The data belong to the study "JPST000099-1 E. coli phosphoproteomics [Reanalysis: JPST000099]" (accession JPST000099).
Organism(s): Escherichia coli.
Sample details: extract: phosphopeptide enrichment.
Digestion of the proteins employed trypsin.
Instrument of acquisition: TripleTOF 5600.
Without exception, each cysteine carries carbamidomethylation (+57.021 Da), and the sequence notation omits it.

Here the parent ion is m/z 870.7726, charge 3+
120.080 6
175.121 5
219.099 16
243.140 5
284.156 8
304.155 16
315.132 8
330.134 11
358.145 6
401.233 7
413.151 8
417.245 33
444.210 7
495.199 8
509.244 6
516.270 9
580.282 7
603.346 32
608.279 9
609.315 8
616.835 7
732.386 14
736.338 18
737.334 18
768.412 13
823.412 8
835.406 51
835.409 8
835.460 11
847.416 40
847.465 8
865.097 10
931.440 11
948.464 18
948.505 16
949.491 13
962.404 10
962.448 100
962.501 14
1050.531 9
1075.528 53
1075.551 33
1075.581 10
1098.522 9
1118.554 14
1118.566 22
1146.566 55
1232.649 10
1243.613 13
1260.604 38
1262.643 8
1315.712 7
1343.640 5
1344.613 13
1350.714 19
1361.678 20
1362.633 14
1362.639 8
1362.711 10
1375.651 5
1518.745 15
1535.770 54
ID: NNEHIQVITSLTNALDDESVIER, 99%
Modifications: none
Molecular formula: C109H180N32O42
Precursor mass error: +1.0 ppm
Bonds covered: 15 of 22
Protein: PTS system mannitol-specific EIICBA component (mtlA, P00550)
Location: 597-619
Order taken from the database: N1-H4, T9-L11, S19-V20, I21-E22
Matched peaks: 962.448 y8; 1146.566 y10; 1535.770 b14; 1075.528 y9; 835.406 b7; 847.416 y7; 1260.604 y11; 417.245 y3; 603.346 y5; 1118.566 y20-NH3++; 1361.678 y12; 1350.714 b12; 736.338 b6; 948.505 b8; 1518.745 b14-NH3; 732.386 y6; 1118.554 b10-H2O; 1344.613 y12-NH3; 931.440 b17-NH3++; 330.134 a3; 865.097 precursor-NH3+++; 1232.649 b11-NH3; 516.270 b9-H2O++; 608.279 b5; 495.199 b4; 823.412 y15-NH3++; 580.282 a5; 175.121 y1; 1343.640 y12-H2O